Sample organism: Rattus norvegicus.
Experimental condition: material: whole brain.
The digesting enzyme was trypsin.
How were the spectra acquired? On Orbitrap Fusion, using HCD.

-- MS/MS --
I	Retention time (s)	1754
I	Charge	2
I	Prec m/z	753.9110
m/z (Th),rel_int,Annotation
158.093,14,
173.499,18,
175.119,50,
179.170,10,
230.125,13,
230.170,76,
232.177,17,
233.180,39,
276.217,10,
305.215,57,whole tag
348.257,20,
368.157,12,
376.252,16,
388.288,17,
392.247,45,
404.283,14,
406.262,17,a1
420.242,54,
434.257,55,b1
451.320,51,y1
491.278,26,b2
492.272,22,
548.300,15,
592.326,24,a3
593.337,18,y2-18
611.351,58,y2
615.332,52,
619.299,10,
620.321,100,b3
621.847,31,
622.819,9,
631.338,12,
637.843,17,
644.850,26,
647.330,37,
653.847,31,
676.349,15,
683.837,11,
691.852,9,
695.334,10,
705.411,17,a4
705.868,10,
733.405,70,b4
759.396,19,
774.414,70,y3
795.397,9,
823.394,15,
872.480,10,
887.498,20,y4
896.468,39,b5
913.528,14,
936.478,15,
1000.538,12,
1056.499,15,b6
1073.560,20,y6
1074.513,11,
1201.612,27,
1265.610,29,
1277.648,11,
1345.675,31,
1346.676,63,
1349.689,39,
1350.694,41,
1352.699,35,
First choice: [+304.2071]-EGEIYC[+57.0215]K[+304.2071]
Chance of being right: 99%
Close rivals: none in contention
Mods: a TMTpro tag on the N-terminus, carbamidomethylation on C6 and a TMTpro tag on K7; Chemical formula: C54[13C]14H109N11[15N]4O20S; Monoisotopic mass: 1505.8045 Da; Precursor mass error: +1.9 ppm; Explained intensity: 37%; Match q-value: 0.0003; Measured neutral mass: 1505.807 Da; Residues whose order the peaks leave open: none